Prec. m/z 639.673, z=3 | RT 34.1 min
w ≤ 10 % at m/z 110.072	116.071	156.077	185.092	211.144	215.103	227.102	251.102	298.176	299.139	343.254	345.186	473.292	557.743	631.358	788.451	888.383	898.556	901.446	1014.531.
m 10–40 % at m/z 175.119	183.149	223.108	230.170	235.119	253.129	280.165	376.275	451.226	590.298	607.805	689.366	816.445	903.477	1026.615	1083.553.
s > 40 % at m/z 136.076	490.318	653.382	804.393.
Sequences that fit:
#1 [TMT6plex]-STGDVDPISYYNK[TMT6plex]	99%
Molecular formula: C80[13C]8H135N17[15N]2O28
Calculated monoisotopic mass: 1915.9933 Da
Explained intensity: 75%
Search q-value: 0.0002
Protein match: Uncharacterized protein (E8L03_11405, A0ABX6NH02)
Protein's organism: Oceanidesulfovibrio marinus
Neutral mass: 1915.997 Da
Order taken from the database: S1-D4
Peak identities: y1 = 376.275, y2 = 490.318, y3 = 653.382, y4 = 816.445, y5 = 903.477, b4 = 590.298, b5 = 689.366, b6 = 804.393, b7 = 901.446, b8 = 1014.531, y2-NH3 = 473.292, b9-H2O = 1083.553, internal-PI-CO = 183.149, internal-PI = 211.144, internal-DV = 215.103, internal-SY-CO = 223.108, internal-SY = 251.102, internal-PIS-H2O = 280.165, internal-PIS = 298.176, imm(Y) = 136.076, tag ion = 230.170

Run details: Taxonomy: Oceanidesulfovibrio marinus. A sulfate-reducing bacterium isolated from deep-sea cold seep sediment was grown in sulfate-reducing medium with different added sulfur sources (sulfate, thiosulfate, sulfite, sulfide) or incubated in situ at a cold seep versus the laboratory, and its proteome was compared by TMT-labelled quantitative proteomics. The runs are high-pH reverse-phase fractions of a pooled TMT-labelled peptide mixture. Experimental condition: run type: fraction series; strain: CS1; material: cells. The protease used was trypsin. The measurements used Q Exactive Plus as the mass spectrometer and HCD for fragmentation.